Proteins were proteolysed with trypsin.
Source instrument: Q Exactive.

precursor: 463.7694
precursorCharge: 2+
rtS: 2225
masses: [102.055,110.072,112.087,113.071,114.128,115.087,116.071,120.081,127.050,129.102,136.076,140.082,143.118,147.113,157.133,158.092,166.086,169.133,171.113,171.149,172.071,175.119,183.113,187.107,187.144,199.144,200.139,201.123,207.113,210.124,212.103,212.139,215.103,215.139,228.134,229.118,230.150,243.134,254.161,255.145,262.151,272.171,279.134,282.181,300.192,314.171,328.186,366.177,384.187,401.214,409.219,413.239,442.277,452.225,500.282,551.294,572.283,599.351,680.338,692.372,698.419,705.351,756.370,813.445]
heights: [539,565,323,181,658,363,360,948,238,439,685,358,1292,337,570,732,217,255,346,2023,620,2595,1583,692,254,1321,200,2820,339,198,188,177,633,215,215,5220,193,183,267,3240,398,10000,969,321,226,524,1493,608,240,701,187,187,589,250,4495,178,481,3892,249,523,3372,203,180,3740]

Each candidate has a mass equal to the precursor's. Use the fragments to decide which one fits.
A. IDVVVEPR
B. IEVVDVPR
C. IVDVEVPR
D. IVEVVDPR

A, peptide IDVVVEPR. Ion matches (b and y): 9 for A, 4 for B, 6 for C and 3 for D.

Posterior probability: 99%
What each peak is: 175.119 = y1, 272.171 = y2, 401.214 = y3, 500.282 = y4, 599.351 = y5, 698.419 = y6, 813.445 = y7, 229.118 = b2, 328.186 = b3, 158.092 = y1-NH3, 254.161 = y2-H2O, 255.145 = y2-NH3, 384.187 = y3-NH3, 201.123 = a2, 300.192 = a3, 171.149 = int. VV-CO, 187.107 = int. DV-CO, 199.144 = int. VV, 215.103 = int. DV, 314.171 = int. DVV, 413.239 = int. DVVV, 102.055 = immonium E, 112.087 = immonium R-NH3